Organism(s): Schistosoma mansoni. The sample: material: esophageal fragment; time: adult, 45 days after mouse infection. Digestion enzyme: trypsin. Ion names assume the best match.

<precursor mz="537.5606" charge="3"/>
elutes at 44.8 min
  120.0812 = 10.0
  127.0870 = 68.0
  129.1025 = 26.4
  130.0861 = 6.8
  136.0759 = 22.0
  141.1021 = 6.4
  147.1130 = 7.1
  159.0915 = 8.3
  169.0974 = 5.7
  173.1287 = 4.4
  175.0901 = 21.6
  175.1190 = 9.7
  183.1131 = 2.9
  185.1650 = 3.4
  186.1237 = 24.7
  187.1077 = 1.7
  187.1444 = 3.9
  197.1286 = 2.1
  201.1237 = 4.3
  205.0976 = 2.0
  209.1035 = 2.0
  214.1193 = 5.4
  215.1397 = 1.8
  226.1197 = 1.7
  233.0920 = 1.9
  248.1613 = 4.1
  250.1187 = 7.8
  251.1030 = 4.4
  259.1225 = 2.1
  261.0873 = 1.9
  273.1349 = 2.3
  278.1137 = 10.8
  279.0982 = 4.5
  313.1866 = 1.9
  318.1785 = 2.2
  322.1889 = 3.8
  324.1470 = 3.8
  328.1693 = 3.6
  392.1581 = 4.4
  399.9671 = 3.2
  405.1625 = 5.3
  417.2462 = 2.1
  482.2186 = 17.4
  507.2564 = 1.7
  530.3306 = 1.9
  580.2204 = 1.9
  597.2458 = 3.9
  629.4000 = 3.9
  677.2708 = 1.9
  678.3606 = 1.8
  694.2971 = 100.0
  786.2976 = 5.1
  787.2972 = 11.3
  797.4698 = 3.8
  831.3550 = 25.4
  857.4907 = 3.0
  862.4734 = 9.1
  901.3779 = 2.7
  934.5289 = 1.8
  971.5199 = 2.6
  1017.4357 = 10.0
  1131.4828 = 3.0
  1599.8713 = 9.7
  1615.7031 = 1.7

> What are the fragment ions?
175.1190 -> y1, 322.1889 -> y2, 482.2186 -> y3, 597.2458 -> y4, 694.2971 -> y5, 831.3550 -> y6, 1017.4357 -> y7, 1131.4828 -> y8, 580.2204 -> y4-NH3, 677.2708 -> y5-NH3, 175.0901 -> a2, 250.1187 -> int NY-CO, 278.1137 -> int NY, 324.1470 -> int WH, 392.1581 -> int NYN, 120.0812 -> imm. F, 136.0759 -> imm. Y, 159.0915 -> imm. W

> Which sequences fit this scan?
AMNYNWHPDC[+57.0215]FR (almost certain, 99%)

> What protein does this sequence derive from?
LIM domain-containing protein (A0A3Q0KRT5), residues 115 to 126.